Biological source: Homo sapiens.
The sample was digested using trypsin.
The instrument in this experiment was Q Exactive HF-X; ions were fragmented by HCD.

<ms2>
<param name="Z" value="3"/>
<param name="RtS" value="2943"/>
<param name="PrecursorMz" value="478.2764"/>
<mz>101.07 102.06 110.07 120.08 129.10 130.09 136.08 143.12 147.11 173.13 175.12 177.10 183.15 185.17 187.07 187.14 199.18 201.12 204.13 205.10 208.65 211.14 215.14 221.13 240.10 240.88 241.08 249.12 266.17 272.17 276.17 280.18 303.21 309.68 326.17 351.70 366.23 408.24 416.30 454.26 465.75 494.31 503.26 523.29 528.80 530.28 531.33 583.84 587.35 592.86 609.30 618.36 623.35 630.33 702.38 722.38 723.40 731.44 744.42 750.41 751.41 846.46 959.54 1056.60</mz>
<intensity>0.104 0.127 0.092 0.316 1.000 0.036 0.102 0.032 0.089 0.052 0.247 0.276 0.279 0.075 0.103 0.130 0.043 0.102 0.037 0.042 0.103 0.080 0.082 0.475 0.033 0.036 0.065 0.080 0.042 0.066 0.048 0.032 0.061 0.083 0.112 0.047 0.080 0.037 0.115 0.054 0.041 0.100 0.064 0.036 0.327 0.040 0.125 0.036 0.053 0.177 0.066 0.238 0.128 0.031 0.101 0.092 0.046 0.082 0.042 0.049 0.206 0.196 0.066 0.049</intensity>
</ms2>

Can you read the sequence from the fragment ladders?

The precursor m/z of 478.2764 at charge 3+ translates to a neutral mass of 1431.807 Da.

y series, read from the C-terminus, starting from water plus a proton (19.018):
y1 175.12: +156.10 = R
y2 303.21: +128.09 = K
y3 416.30: +113.09 = L/I
y4 531.33: +115.03 = D
y5 618.36: +87.03 = S
y6 731.44: +113.08 = L/I
y7 846.46: +115.02 = D
y8 959.54: +113.08 = L/I
y9 1056.60: +97.06 = P
Subtract the last y ion from the whole peptide (MH+): 376.21 = a stretch of undetermined residues

b series (read from the N-terminus; start 1.007, a proton):
b2 249.12: +248.11 = a gap consistent with F + T
b? 587.35: +338.23 = a stretch of undetermined residues
b? 702.38: +115.03 = D

The complement of y 1056.60 lies 128.10 from b 249.12: K

The steps fix [248.11]KPLDLSDLKR, where a mass stands for residues that they leave open. Mass does not tell L from I, so L stands for either.

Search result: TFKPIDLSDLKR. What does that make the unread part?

248.11: TF, 248.116 by calculation
Calculated mass 1431.809 Da; observed 1431.807 Da.

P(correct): 99%
Fragment annotation: a2 at 221.13 | y9++ at 528.80 | F immonium at 120.08 | internal PI-CO at 183.15 | y1 at 175.12 | y5 at 618.36 | y7 at 846.46 | y10++ at 592.86 | y4 at 531.33 | y3 at 416.30 | internal PID at 326.17 | y3++ at 208.65 | internal LS at 201.12 | b6 at 702.38 | y5++ at 309.68 | y6 at 731.44 | y6++ at 366.23 | b2 at 249.12 | internal PI at 211.14 | y8 at 959.54 | y2 at 303.21 | internal KPID at 454.26 | b5 at 587.35 | internal LS-CO at 173.13 | y9 at 1056.60 | internal FK at 276.17 | b6++ at 351.70 | y4++ at 266.17 | b7++ at 408.24 | y10-H2O++ at 583.84